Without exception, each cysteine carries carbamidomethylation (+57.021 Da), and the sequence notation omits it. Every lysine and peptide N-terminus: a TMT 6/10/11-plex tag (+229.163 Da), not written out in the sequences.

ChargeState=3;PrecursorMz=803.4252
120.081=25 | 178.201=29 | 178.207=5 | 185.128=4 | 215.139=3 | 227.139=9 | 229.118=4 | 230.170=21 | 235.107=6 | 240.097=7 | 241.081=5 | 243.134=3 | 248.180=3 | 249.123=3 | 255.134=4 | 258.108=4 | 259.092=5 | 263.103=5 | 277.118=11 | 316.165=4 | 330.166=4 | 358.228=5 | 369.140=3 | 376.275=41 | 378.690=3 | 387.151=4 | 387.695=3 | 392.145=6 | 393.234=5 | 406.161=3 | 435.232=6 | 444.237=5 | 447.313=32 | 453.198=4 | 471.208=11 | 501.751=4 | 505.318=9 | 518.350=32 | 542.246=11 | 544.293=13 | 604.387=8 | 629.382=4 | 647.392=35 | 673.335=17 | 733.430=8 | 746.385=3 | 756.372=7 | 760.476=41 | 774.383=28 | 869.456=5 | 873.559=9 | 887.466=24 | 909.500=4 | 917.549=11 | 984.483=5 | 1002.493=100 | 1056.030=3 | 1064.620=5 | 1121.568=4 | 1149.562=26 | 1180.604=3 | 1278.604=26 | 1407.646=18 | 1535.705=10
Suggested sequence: QADETLDFEEQILEAAK - 99%
Chemical formula: C100[13C]8H172N22[15N]2O37 | Precursor mass error: +0.6 ppm | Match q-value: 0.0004 | From protein: Talin-2 (Tln2, Q71LX4) | Protein's organism: Mus musculus | Precursor neutral mass: 2407.254 Da | Residues whose order the peaks leave open: A2-D3
Interpreted peaks: {"b7": 1002.49, "y1": 376.28, "y5": 760.48, "y4": 647.39, "y2": 447.31, "y3": 518.35, "b5": 774.38, "b9": 1278.60, "b8": 1149.56, "immonium F": 120.08, "b6": 887.47, "cleaved tag": 230.17, "b10": 1407.65, "b4": 673.34, "b3": 544.29, "internal FE": 277.12, "b11": 1535.71, "y6": 873.56, "b5-18": 756.37, "internal EQ-18": 240.10, "internal DFE": 392.15, "internal DF-28": 235.11, "internal DF": 263.10, "b6-18": 869.46, "b1": 358.23, "internal EE-18": 241.08, "b7-18": 984.48, "internal EE": 259.09, "y4-18": 629.38, "a8": 1121.57, "internal LD": 229.12, "internal EQ": 258.11, "internal EEQ": 387.15, "internal TLD": 330.17, "internal TL": 215.14, "internal LE": 243.13, "internal FEE": 406.16, "a5": 746.39, "internal EEQ-18": 369.14, "internal FE-28": 249.12}

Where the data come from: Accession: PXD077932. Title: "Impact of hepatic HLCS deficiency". Species sampled: Mus musculus. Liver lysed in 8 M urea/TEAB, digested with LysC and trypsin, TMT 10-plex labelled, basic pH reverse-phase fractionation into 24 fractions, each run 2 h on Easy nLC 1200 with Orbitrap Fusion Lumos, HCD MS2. Conditions of this sample: run type: fraction series; material: liver; genotype: Hlcs floxed; time: 24 h fasted; tmt mix: eGFP-injected control and iCre-injected Hlcs liver knockout; fraction: 21. The protein sample was treated with trypsin for digestion. Peptides were fragmented with HCD and the spectra were recorded on Orbitrap Fusion Lumos.